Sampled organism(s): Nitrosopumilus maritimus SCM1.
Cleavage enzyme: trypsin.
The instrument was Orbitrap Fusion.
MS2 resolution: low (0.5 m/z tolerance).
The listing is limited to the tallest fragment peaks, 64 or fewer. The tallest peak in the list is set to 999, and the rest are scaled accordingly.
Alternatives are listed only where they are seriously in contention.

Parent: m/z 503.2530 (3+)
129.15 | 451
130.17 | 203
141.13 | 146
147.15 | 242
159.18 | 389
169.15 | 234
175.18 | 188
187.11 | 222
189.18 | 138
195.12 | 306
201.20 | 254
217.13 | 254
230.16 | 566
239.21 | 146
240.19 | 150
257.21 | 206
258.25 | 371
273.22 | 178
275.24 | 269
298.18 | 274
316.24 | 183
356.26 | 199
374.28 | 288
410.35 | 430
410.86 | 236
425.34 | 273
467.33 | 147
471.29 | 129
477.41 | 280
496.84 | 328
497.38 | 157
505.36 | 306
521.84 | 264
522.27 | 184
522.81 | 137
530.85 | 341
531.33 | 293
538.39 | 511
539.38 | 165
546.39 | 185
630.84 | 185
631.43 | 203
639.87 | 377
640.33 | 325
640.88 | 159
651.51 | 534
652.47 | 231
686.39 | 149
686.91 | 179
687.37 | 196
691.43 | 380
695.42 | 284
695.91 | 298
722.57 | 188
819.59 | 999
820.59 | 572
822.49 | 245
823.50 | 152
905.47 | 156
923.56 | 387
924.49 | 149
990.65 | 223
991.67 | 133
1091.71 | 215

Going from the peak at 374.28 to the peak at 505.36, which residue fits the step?
For a gap of 131.08, the match is methionine (M), with residue mass 131.04.

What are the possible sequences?
TQFAHTMSVMVQK
Match probability: 99%
Could also be: none in contention

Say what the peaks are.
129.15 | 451 y1-H2O
130.17 | 203 unknown
141.13 | 146 unknown
147.15 | 242 y1
159.18 | 389 unknown
169.15 | 234 unknown
175.18 | 188 unknown
187.11 | 222 unknown
189.18 | 138 unknown
195.12 | 306 unknown
201.20 | 254 unknown
217.13 | 254 unknown
230.16 | 566 b2
239.21 | 146 unknown
240.19 | 150 unknown
257.21 | 206 y2-H2O
258.25 | 371 unknown
273.22 | 178 unknown
275.24 | 269 y2
298.18 | 274 unknown
316.24 | 183 unknown
356.26 | 199 y3-H2O
374.28 | 288 y3
410.35 | 430 unknown
410.86 | 236 unknown
425.34 | 273 unknown
467.33 | 147 unknown
471.29 | 129 unknown
477.41 | 280 unknown
496.84 | 328 unknown
497.38 | 157 prec-H2O^3
505.36 | 306 y4
521.84 | 264 y9-H2O^2
522.27 | 184 unknown
522.81 | 137 unknown
530.85 | 341 y9^2
531.33 | 293 unknown
538.39 | 511 unknown
539.38 | 165 unknown
546.39 | 185 unknown
630.84 | 185 unknown
631.43 | 203 unknown
639.87 | 377 y11^2
640.33 | 325 unknown
640.88 | 159 unknown
651.51 | 534 unknown
652.47 | 231 unknown
686.39 | 149 b6
686.91 | 179 unknown
687.37 | 196 unknown
691.43 | 380 y6
695.42 | 284 unknown
695.91 | 298 unknown
722.57 | 188 unknown
819.59 | 999 unknown
820.59 | 572 unknown
822.49 | 245 y7
823.50 | 152 y7 M+1
905.47 | 156 y8-H2O
923.56 | 387 y8
924.49 | 149 y8 M+1
990.65 | 223 unknown
991.67 | 133 unknown
1091.71 | 215 unknown

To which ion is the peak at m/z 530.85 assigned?
m/z 530.85 corresponds to y9^2, i.e. the last 9 residues (HTMSVMVQK), charge 2+.

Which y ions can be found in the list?
y1, y2, y3, y4, y6, y7, y8, y9 and y11.

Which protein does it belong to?
DNA repair and recombination protein RadA (radA, A9A3M0), residues 120 to 132.

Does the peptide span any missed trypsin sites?
Zero missed sites.